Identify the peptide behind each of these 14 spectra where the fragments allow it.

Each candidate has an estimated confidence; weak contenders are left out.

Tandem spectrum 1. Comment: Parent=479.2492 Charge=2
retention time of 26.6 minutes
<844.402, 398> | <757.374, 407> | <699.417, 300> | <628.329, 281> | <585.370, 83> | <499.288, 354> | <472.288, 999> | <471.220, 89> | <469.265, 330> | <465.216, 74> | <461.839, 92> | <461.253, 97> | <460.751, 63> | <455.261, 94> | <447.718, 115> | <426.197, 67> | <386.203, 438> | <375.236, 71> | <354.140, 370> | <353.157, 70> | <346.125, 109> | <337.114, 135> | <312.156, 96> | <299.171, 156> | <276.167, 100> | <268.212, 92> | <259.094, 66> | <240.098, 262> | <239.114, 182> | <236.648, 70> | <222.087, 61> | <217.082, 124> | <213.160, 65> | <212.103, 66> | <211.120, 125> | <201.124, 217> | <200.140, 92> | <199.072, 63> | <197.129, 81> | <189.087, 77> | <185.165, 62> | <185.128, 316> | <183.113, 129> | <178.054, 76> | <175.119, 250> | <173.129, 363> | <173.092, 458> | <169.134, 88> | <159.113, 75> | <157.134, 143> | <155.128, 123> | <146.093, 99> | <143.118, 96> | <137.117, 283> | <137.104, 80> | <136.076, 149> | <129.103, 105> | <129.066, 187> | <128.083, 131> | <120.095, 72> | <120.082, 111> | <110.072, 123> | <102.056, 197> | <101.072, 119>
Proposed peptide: LSEELSGGR[Label:13C(6)15N(4)] (0.99)
Matched intensity: 32%
Fragment ions: 102.056 = imm(E) | 173.129 = a2+ | 183.113 = b2-H2O+ | 185.128 = y1+ | 201.124 = b2+ | 299.171 = y3+ | 312.156 = b3-H2O+ | 346.125 = int SEE | 386.203 = y4+ | 499.288 = y5+ | 628.329 = y6+ | 757.374 = y7+ | 844.402 = y8+

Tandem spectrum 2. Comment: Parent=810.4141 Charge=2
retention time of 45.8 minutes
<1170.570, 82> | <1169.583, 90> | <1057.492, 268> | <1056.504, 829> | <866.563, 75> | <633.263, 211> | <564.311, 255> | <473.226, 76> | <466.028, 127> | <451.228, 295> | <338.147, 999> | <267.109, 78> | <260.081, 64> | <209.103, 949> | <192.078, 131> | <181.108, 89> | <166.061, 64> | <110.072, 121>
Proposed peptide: AHEILPNLVC[Carbamidomethyl]C[Carbamidomethyl]SAK[Label:13C(6)15N(2)] (0.90)
Matched intensity: 83%
Protein match: T-complex protein 1 subunit theta (CCT8, P50990)
Fragment ions: 110.072 = imm(H) | 181.108 = a2+ | 209.103 = b2+ | 267.109 = int HE | 338.147 = b3+ | 451.228 = b4+ | 473.226 = y4+ | 564.311 = b5+ | 633.263 = y5+ | 1056.504 = y9+ | 1169.583 = y10+

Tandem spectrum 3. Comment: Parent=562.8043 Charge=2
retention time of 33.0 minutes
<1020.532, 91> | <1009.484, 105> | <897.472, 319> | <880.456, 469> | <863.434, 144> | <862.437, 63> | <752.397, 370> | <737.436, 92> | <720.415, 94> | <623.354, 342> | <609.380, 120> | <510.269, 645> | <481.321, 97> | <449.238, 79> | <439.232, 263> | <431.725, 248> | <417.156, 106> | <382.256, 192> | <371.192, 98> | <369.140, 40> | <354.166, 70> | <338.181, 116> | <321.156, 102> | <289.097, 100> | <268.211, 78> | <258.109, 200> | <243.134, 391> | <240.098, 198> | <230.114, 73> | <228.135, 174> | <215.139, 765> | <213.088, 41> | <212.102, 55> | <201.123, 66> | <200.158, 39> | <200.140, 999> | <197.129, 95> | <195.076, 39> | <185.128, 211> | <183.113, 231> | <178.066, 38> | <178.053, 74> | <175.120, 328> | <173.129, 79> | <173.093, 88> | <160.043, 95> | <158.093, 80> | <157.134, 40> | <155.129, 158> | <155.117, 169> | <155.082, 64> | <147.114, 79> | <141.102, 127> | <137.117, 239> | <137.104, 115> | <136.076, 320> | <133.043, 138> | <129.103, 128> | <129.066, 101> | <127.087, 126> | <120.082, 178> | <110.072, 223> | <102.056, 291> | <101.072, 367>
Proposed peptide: NIC[Carbamidomethyl]QQVNIK[Label:13C(6)15N(2)] (0.99)
Matched intensity: 28%
Protein match: Eukaryotic translation initiation factor 3 subunit A (EIF3A, Q14152)
Fragment ions: 101.072 = imm(Q) | 133.043 = imm(C(cam)) | 137.117 = y1-H2O+ | 155.129 = y1+ | 200.140 = a2+ | 228.135 = b2+ | 268.211 = y2+ | 382.256 = y3+ | 417.156 = int C[Carbamidomethyl]QQ | 449.238 = y7++ | 481.321 = y4+ | 609.380 = y5+ | 720.415 = y6-NH3+ | 737.436 = y6+ | 897.472 = y7+

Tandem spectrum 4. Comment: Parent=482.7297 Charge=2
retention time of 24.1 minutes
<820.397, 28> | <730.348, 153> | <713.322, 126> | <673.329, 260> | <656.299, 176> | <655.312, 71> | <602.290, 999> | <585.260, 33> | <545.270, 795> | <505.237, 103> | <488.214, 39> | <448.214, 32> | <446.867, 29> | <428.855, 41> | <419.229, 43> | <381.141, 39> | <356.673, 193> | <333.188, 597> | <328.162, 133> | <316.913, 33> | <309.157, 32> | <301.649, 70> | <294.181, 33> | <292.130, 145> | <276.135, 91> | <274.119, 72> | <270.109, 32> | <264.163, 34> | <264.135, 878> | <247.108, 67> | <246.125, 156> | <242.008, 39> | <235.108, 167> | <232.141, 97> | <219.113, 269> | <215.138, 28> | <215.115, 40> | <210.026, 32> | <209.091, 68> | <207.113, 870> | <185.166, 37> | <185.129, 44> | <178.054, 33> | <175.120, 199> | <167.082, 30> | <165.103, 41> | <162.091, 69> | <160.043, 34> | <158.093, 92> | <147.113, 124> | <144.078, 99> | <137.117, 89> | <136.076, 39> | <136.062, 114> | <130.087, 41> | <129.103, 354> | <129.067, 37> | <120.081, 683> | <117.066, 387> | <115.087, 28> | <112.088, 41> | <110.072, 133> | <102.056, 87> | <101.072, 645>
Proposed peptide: [Carbamidomethyl]-SFQPDTGR (0.50); or SFQPD[Carbamidomethyl]TGR (0.25); or something unlisted (0.25)
Same sequence; the site is what is uncertain.
Fragment ions (first sequence): 101.072 = imm(Q) | 112.088 = imm(R-NH3) | 117.066 = a1+ | 120.081 = imm(F) | 158.093 = y1-NH3+ | 175.120 = y1+ | 215.115 = y2-NH3+ | 232.141 = y2+ | 264.135 = a2+ | 274.119 = b2-H2O+ | 276.135 = int FQ | 292.130 = b2+ | 328.162 = y6-H2O++ | 333.188 = y3+ | 448.214 = y4+ | 488.214 = int FQPD | 545.270 = y5+ | 655.312 = y6-H2O+ | 656.299 = y6-NH3+ | 673.329 = y6+ | 820.397 = y7+

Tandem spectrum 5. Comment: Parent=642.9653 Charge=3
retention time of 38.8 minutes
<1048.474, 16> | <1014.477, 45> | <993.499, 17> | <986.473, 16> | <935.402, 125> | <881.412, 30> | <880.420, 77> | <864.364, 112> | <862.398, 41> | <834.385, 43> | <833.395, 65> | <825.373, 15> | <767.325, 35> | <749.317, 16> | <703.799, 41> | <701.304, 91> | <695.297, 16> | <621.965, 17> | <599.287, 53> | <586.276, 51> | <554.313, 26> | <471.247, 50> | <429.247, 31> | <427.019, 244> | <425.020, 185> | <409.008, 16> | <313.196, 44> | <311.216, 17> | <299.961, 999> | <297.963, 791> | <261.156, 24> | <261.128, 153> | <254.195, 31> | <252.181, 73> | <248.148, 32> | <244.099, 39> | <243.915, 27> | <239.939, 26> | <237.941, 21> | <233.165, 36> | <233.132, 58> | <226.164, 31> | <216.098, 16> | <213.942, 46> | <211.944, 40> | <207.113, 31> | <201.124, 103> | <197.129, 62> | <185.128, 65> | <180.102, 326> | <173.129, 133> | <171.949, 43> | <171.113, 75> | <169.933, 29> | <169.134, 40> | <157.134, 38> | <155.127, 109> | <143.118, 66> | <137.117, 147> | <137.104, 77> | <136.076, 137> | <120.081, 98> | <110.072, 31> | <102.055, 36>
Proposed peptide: IM[Oxidation]LFTNEDNPHGNDSAK[Label:13C(6)15N(2)] (0.90)
Matched intensity: 17%
Protein match: X-ray repair cross-complementing protein 6 (XRCC6, P12956)
Fragment ions: 102.055 = imm(E) | 110.072 = imm(H) | 120.081 = imm(F) | 137.117 = y1-H2O+ | 155.127 = y1+ | 197.129 = b2-CH4SO+ | 226.164 = y2+ | 233.132 = a2+ | 261.128 = b2+ | 313.196 = y3+ | 599.287 = y6+ | 695.297 = y13-NH3++ | 703.799 = y13++ | 825.373 = y15-NH3++ | 833.395 = y8+

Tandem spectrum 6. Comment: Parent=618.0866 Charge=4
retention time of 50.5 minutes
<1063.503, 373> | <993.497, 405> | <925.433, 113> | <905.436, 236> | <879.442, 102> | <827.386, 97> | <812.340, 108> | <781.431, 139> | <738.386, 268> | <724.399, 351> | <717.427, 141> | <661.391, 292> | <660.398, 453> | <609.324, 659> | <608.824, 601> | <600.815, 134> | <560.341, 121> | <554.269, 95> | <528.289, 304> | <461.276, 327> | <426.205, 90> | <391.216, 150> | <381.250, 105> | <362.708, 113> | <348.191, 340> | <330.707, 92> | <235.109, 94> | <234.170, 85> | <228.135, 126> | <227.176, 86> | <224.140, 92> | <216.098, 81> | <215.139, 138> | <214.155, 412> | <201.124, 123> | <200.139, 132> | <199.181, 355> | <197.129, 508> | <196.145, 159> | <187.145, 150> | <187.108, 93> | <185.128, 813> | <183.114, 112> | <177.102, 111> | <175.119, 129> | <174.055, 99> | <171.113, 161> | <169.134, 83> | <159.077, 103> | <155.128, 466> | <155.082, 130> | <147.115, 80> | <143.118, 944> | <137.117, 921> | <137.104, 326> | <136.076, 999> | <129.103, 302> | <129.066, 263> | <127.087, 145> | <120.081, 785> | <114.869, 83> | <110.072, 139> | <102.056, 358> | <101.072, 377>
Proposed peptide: K[Label:13C(6)15N(2)]GDSSAEELK[Label:13C(6)15N(2)]LATQLTGPVM[Oxidation]PVR[Label:13C(6)15N(4)] (0.80); or something unlisted (0.20)
Fragment ions: 101.072 = imm(Q) | 102.056 = imm(E) | 185.128 = y1+ | 330.707 = y6-CH4SO++ | 362.708 = y6++ | 381.250 = y3+ | 391.216 = y7++ | 528.289 = y4+ | 554.269 = b6+ | 717.427 = y7-CH4SO+ | 724.399 = y6+ | 781.431 = y7+ | 812.340 = b8+ | 925.433 = b9+

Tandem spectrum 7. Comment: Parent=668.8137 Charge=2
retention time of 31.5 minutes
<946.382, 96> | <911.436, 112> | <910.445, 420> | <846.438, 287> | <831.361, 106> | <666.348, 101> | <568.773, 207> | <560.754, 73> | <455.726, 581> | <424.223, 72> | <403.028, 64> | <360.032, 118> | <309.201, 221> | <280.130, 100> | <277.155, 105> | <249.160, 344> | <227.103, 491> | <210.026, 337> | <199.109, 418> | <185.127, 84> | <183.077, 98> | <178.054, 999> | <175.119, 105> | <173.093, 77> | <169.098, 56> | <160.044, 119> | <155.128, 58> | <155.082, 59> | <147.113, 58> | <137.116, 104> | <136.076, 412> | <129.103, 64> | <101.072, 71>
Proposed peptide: EAPEPM[Oxidation]ELDGPK[Label:13C(6)15N(2)] (0.99)
Matched intensity: 31%
Protein match: Signal transducer and activator of transcription 1-alpha/beta (STAT1, P42224)
Fragment ions: 137.116 = y1-H2O+ | 155.128 = y1+ | 173.093 = a2+ | 183.077 = b2-H2O+ | 280.130 = b3-H2O+ | 309.201 = y3+ | 424.223 = y4+ | 455.726 = y8++ | 568.773 = y10++ | 666.348 = y6+ | 910.445 = y8+

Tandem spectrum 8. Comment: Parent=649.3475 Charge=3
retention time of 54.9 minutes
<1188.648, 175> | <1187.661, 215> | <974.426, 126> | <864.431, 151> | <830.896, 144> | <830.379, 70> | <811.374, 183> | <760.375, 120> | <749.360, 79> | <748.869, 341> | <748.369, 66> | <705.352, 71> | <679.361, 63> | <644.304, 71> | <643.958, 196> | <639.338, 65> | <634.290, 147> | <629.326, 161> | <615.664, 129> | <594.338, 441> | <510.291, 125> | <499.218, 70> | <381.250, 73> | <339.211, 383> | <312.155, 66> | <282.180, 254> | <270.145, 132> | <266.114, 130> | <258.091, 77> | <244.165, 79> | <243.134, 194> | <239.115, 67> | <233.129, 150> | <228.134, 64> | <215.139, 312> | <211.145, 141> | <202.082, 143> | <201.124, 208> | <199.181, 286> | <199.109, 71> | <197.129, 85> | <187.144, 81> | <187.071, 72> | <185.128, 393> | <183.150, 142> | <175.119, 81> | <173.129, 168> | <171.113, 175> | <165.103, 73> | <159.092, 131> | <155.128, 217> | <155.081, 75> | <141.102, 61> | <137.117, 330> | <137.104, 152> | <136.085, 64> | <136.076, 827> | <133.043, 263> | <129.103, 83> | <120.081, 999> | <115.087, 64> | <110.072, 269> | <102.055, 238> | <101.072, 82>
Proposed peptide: TPC[Carbamidomethyl]SSLLPLLNAHAATSGK[Label:13C(6)15N(2)] (0.55); or something unlisted (0.45)
Fragment ions: 110.072 = imm(H) | 133.043 = imm(C(cam)) | 137.117 = y1-H2O+ | 155.128 = y1+ | 171.113 = a2+ | 199.109 = b2+ | 594.338 = y12++ | 615.664 = y18+++ | 679.361 = y7+ | 864.431 = y9+ | 1187.661 = y12+

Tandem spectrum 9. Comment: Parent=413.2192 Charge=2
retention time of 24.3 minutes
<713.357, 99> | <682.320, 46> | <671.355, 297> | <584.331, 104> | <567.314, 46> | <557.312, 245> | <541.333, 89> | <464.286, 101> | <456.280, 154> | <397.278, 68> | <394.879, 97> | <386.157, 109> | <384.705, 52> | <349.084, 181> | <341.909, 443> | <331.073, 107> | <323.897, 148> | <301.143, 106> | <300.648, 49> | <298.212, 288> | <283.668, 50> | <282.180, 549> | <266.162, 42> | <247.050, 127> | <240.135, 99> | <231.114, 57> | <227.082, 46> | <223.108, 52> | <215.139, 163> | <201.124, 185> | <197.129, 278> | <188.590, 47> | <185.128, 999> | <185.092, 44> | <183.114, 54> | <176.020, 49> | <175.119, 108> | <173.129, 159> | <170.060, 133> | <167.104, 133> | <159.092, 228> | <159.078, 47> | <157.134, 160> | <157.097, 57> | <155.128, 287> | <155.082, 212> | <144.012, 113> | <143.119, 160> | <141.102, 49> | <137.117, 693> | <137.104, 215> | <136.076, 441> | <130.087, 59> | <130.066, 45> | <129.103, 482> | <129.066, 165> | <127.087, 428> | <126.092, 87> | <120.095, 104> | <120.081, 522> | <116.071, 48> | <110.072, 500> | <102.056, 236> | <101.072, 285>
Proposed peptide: GPNC[Carbamidomethyl]VIR[Label:13C(6)15N(4)] (0.99)
Matched intensity: 22%
Protein match: Structural maintenance of chromosomes flexible hinge domain-containing protein 1 (SMCHD1, A6NHR9)
Fragment ions: 127.087 = a2+ | 155.082 = b2+ | 185.128 = y1+ | 298.212 = y2+ | 384.705 = y6++ | 397.278 = y3+ | 557.312 = y4+ | 671.355 = y5+

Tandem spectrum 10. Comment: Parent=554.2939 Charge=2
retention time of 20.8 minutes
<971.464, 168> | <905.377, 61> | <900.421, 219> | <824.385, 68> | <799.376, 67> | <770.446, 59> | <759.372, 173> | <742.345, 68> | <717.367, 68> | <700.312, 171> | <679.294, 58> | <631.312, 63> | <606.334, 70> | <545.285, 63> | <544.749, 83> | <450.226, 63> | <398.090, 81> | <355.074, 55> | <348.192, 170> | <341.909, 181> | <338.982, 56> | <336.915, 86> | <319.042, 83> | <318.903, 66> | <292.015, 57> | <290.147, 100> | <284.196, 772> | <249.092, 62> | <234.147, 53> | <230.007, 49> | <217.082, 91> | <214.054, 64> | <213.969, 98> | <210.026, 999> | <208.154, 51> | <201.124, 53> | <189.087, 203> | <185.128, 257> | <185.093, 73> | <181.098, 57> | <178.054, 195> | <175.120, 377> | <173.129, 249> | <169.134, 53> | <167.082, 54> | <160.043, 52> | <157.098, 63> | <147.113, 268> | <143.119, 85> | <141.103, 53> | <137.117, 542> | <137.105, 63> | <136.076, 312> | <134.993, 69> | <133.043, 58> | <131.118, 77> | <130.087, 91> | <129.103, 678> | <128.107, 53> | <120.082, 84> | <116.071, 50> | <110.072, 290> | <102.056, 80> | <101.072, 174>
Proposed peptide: K[Label:13C(6)15N(2)]ATVDADDVR[Label:13C(6)15N(4)] (0.99)
Matched intensity: 20%
Protein match: Transcription initiation factor TFIID subunit 9 (TAF9, Q16594)
Fragment ions: 185.128 = y1+ | 208.154 = b2+ | 284.196 = y2+ | 545.285 = p-H2O++ | 700.312 = y6+ | 799.376 = y7+ | 824.385 = b8+ | 900.421 = y8+ | 971.464 = y9+

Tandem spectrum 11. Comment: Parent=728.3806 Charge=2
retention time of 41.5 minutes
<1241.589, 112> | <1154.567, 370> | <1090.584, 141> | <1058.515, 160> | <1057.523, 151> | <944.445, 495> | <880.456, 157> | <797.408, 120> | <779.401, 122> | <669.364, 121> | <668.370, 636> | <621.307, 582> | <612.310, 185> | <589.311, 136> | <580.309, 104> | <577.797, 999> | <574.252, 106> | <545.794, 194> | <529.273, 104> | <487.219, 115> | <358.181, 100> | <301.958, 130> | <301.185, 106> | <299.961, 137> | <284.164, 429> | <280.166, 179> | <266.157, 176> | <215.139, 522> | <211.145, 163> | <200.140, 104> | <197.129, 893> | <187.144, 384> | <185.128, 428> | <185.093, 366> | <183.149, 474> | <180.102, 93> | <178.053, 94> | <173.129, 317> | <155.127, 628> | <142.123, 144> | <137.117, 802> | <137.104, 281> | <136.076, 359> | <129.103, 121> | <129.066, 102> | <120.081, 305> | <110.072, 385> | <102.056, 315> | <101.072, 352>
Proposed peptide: ITSPLM[Oxidation]EPSSIEK[Label:13C(6)15N(2)] (0.99)
Matched intensity: 69%
Protein match: Proteasome subunit alpha type-5 (PSMA5, P28066)
Fragment ions: 102.056 = imm(E) | 137.117 = y1-H2O+ | 155.127 = y1+ | 183.149 = int PL-CO | 185.093 = int SP | 187.144 = a2+ | 197.129 = b2-H2O+ | 211.145 = int PL | 215.139 = b2+ | 266.157 = y2-H2O+ | 284.164 = y2+ | 358.181 = int PLM[Oxidation] | 487.219 = int PLM[Oxidation]E | 529.273 = y9++ | 545.794 = y10-CH4SO++ | 577.797 = y10++ | 589.311 = y11-CH4SO++ | 612.310 = y11-H2O++ | 621.307 = y11++ | 668.370 = y6+ | 779.401 = y7-H2O+ | 797.408 = y7+ | 944.445 = y8+ | 1057.523 = y9+ | 1090.584 = y10-CH4SO+ | 1154.567 = y10+

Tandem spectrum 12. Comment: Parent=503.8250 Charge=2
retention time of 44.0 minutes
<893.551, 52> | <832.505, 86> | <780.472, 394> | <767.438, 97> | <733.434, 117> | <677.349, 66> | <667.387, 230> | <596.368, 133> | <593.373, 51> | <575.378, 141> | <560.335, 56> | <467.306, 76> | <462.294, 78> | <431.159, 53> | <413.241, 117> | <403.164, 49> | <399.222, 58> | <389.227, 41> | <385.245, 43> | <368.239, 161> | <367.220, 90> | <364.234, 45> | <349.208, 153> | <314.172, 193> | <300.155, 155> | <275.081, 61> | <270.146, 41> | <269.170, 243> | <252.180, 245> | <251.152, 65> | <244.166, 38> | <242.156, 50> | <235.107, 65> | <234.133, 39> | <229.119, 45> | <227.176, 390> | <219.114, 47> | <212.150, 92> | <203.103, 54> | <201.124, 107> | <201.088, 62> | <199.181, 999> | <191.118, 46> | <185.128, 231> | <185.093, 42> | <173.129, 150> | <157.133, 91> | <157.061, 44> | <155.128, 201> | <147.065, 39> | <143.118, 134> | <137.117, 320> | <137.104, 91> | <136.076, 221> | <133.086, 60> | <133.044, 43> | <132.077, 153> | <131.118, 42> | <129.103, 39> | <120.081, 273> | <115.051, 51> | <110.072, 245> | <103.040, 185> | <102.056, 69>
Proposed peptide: IIIAEVVNK[Label:13C(6)15N(2)] (0.99)
Matched intensity: 45%
Protein match: Unconventional myosin-Ib (MYO1B, O43795)
Fragment ions: 102.056 = imm(E) | 137.117 = y1-H2O+ | 155.128 = y1+ | 199.181 = a2+ | 227.176 = b2+ | 269.170 = y2+ | 300.155 = int AEV | 314.172 = int IAE | 368.239 = y3+ | 399.222 = int AEVV | 413.241 = int IAEV | 467.306 = y4+ | 667.387 = y6+ | 780.472 = y7+ | 893.551 = y8+

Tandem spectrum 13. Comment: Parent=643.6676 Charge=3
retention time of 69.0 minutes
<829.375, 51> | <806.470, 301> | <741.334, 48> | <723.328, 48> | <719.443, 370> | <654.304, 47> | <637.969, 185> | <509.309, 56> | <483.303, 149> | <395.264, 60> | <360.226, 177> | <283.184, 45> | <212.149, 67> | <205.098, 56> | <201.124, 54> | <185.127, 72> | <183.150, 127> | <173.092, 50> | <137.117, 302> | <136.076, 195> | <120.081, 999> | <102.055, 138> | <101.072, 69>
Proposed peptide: ATENDIANFFSPLNPIR[Label:13C(6)15N(4)] (0.90)
Matched intensity: 62%
Protein match: Heterogeneous nuclear ribonucleoprotein H3 (HNRNPH3, P31942)
Fragment ions: 102.055 = imm(E) | 120.081 = imm(F) | 173.092 = b2+ | 185.127 = y1+ | 360.226 = y6++ | 395.264 = y3+ | 509.309 = y4+ | 719.443 = y6+ | 806.470 = y7+ | 829.375 = b8+

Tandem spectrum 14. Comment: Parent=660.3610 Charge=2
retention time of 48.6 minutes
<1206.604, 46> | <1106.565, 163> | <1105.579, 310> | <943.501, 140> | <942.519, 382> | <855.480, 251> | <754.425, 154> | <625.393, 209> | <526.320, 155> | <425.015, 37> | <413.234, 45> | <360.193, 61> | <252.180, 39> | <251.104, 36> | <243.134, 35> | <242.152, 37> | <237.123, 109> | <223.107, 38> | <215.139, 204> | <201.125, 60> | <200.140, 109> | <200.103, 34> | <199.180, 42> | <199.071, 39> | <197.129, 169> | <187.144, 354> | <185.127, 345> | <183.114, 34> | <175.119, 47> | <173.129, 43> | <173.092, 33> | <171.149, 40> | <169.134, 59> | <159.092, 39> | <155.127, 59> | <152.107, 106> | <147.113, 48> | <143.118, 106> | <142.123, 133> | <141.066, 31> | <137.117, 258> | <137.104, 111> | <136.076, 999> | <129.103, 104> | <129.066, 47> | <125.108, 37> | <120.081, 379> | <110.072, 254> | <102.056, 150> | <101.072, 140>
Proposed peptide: LTYSTEVLLDR[Label:13C(6)15N(4)] (0.99)
Matched intensity: 57%
Protein match: Microsomal triglyceride transfer protein large subunit (MTTP, P55157)
Fragment ions: 102.056 = imm(E) | 136.076 = imm(Y) | 185.127 = y1+ | 187.144 = a2+ | 197.129 = b2-H2O+ | 215.139 = b2+ | 223.107 = int YS-CO | 251.104 = int YS | 360.193 = b3-H2O+ | 413.234 = y3+ | 526.320 = y4+ | 625.393 = y5+ | 754.425 = y6+ | 855.480 = y7+ | 942.519 = y8+ | 1105.579 = y9+ | 1206.604 = y10+

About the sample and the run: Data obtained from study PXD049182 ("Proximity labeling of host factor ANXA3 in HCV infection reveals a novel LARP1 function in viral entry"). The sample: organism: Homo sapiens; hepatitis C virus; strain: Huh7.5; material: cell lysate streptavidin pull-down; extract: biotinylated proteins, streptavidin enrichment, in-gel trypsin digest. Peptides were produced with trypsin as the protease. Fragmentation was carried out by HCD, with Q Exactive as the instrument.